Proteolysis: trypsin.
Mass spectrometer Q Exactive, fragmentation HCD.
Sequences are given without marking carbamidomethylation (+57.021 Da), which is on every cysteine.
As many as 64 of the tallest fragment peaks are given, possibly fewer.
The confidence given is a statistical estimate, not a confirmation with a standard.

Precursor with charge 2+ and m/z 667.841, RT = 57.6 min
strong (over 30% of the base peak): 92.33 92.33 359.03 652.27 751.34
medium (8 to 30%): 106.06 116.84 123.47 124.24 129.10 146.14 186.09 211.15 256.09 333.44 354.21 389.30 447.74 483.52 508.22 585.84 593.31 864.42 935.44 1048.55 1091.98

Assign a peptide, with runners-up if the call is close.
GQTLALVGSSGCGK - 0.99

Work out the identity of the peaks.
129.10	y1-H2O
186.09	b2
508.22	y5
652.27	y7
751.34	y8
864.42	y9
935.44	y10
1048.55	y11

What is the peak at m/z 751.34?
m/z 751.34, ion y8, the last 8 residues (VGSSGCGK), charge 1+.

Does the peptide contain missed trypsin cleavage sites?
No site was missed.

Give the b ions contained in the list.
b2.